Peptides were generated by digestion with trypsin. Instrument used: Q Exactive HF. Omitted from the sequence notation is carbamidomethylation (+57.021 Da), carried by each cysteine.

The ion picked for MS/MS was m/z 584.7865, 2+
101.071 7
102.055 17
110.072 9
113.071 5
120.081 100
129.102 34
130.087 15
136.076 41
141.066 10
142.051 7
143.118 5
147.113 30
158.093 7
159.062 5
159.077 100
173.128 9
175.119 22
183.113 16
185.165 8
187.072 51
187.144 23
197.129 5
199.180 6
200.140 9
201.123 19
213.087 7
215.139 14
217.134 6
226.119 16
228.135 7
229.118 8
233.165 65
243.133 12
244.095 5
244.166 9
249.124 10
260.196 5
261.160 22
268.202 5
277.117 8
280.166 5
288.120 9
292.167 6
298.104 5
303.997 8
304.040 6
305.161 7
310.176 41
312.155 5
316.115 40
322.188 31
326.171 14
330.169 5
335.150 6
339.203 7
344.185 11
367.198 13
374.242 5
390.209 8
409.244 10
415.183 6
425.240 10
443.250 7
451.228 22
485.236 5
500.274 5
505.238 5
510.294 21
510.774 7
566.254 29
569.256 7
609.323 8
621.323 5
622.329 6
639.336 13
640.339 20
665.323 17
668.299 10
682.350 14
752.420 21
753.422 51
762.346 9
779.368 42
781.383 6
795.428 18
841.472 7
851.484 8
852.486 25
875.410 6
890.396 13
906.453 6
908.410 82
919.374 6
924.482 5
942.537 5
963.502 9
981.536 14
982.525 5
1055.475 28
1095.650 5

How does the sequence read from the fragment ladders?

The precursor ion (m/z 584.7865, charge 2+) has a neutral mass of 1167.558 Da.

y series, read from the C-terminus, starting from water plus a proton (19.018):
y1 175.119: +156.101 = R
y2 322.188: +147.069 = F
y3 451.228: +129.040 = E
y4 566.254: +115.026 = D
y5 665.323: +99.069 = V
y6 779.368: +114.045 = N
y7 908.410: +129.042 = E
y8 1055.475: +147.065 = F
MH+ exceeds the last y ion by 113.09, corresponding to L/I

From the N-terminus, the b series, with one proton (1.007) as its origin:
b2 261.160: +260.153 = maybe F + L/I; order not shown
b3 390.209: +129.049 = E

LFENVDEFR matches; calculated mass 1167.556 Da. Note that the steps do not separate L from I.

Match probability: 99%
Identified fragments: 120.08 Imm-F, 908.41 y(7), 233.17 a(2), 779.37 y(6), 322.19 y(2), 566.25 y(4), 1055.48 y(8), 451.23 y(3), 175.12 y(1), 261.16 b(2), 665.32 y(5), 102.06 Imm-E, 890.40 y(7)-H2O, 762.35 y(6)-NH3, 390.21 b(3), 158.09 y(1)-NH3, 305.16 y(2)-NH3
Probably mixed in: FLNHDTFVIYDTNR, 3+, precursor 585.62. Ions: 505.24 y(4), 668.30 y(5), 781.38 y(6), 875.41 b(7)